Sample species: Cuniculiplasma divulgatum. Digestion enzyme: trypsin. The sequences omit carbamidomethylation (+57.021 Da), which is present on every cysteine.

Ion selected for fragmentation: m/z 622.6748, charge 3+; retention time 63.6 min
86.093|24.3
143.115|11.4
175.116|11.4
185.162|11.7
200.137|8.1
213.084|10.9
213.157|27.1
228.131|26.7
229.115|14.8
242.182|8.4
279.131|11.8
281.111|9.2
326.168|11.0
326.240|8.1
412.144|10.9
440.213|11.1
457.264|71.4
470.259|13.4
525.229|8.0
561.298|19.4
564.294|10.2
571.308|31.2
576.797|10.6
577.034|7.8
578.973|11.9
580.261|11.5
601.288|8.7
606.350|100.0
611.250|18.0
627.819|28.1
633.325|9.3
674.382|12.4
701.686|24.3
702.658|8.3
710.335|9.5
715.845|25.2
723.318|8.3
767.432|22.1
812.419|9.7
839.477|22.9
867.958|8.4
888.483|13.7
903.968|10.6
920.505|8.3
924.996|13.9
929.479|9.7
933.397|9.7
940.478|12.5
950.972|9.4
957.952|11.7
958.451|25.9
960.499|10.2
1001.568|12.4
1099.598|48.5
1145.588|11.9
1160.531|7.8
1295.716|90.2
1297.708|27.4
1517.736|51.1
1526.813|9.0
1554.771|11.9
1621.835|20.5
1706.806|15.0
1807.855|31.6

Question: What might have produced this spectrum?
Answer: VGAIEVNRPYPVNPDIL
Assignment confidence: confident
Alternatives: none in contention

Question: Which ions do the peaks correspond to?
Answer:
b12: 1295.72
y4: 457.26
b10: 1099.60
y5: 571.31
y11: 1297.71
b3: 228.13
b8: 839.48
y7: 767.43
b15: 1621.84
b5: 470.26
int NPDI: 440.21
b16++: 867.96
a3: 200.14

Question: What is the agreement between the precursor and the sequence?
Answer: Error -1.1 ppm vs. calculated m/z 622.6755.

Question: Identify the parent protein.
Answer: 2-oxoglutarate synthase subunit KorA (CSP5_0284, A0A1N5SMJ9), residues 504 to 520; it is shared, with other genes numbering 1.